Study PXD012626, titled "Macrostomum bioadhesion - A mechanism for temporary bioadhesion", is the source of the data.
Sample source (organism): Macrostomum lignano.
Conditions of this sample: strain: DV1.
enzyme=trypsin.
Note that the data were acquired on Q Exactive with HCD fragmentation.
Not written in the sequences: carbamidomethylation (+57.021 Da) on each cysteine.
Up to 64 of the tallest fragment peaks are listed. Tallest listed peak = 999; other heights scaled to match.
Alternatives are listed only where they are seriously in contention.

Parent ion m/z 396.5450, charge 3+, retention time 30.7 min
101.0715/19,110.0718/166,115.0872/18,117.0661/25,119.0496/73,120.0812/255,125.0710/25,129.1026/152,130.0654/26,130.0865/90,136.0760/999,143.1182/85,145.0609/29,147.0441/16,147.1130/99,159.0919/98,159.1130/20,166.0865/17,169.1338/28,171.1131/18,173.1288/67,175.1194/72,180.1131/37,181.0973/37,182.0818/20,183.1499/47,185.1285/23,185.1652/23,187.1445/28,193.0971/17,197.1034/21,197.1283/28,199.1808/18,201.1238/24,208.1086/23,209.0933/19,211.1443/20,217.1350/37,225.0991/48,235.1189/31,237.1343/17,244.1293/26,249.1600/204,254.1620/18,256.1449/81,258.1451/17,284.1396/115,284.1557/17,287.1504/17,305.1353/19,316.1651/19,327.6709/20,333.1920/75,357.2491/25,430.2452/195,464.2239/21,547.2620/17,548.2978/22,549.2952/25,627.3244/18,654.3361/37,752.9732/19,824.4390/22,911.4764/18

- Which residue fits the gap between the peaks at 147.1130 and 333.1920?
  Delta = 186.0790; match: tryptophan (W) (residue mass 186.0793).

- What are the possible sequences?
  YLSGISHPWK (confident, 99%)

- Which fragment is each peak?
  [(110.07, "immonium H"), (117.07, "int SG-28"), (129.10, "y1-18"), (130.09, "y1-17"), (136.08, "immonium Y"), (143.12, "int GI-28"), (145.06, "int SG"), (147.11, "y1"), (159.09, "immonium W"), (171.11, "int GI"), (173.13, "int LS-28"), (197.10, "int SH-28"), (201.12, "int LS"), (225.10, "int SH"), (235.12, "int HP"), (249.16, "a2"), (256.14, "int PW-28"), (258.15, "int LSG"), (284.14, "int PW"), (284.16, "y4^2"), (316.17, "y2-17"), (327.67, "y5^2"), (333.19, "y2"), (430.25, "y3"), (549.30, "y4-18"), (654.34, "y5"), (824.44, "y7"), (911.48, "y8")]

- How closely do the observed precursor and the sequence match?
  Theoretical m/z 396.5451; mass error -0.3 ppm.

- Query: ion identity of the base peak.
  m/z 136.0760 = immonium Y; the immonium ion of tyrosine.